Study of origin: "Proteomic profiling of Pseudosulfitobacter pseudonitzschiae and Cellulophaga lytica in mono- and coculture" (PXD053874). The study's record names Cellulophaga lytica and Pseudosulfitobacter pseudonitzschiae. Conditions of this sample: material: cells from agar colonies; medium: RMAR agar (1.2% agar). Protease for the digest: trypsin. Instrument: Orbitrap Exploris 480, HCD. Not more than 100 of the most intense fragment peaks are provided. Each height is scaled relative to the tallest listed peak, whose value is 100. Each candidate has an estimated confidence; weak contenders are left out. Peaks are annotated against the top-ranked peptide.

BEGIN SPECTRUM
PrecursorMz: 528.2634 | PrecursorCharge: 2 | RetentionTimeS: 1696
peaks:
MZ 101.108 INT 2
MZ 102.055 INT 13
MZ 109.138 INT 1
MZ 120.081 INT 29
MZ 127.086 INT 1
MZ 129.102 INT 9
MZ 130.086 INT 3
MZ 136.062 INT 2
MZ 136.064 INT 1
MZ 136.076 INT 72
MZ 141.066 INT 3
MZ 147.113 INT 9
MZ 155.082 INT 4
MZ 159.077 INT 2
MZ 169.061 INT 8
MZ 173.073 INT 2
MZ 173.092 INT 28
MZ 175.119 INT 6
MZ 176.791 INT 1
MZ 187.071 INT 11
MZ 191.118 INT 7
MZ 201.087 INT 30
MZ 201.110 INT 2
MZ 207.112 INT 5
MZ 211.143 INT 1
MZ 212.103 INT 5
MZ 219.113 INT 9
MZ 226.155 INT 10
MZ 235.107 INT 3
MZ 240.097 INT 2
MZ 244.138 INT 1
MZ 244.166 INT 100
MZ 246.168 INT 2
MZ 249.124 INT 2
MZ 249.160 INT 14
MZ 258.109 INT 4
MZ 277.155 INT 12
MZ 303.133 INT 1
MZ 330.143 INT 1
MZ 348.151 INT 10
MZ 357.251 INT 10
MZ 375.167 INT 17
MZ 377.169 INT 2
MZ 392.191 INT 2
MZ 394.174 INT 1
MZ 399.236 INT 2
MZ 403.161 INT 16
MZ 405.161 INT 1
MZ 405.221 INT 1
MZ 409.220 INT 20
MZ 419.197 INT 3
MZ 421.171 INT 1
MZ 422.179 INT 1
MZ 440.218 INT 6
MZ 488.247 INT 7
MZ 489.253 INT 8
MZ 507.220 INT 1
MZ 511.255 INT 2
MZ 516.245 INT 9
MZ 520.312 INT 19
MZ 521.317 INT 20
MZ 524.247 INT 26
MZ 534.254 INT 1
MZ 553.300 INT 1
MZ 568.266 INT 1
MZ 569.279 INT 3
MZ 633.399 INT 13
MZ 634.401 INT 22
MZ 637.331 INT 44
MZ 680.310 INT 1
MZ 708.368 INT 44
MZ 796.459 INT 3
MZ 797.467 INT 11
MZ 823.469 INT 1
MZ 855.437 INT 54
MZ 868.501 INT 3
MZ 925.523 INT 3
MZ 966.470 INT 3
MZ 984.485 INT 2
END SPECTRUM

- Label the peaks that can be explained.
  175.12: y1 | 409.22: y3 | 524.25: y4 | 637.33: y5 | 708.37: y6 | 855.44: y7 | 984.49: y8 | 201.09: b2 | 348.15: b3 | 419.20: b4 | 392.19: y3-NH3 | 507.22: y4-NH3 | 966.47: y8-H2O | 330.14: b3-H2O | 173.09: a2 | 191.12: internal FA-CO | 207.11: internal YA-CO | 219.11: internal FA | 235.11: internal YA | 102.06: E immonium | 120.08: F immonium | 136.08: Y immonium

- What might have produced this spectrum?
  AEFALDYAR - 0.99
Looks chimeric with: EGAYIYIPK (2+), giving 147.11: y1 | 187.07: b2 | 244.17: y2 | 258.11: b3 | 357.25: y3 | 421.17: b4 | 520.31: y4 | 534.25: b5 | 633.40: y5 | 796.46: y6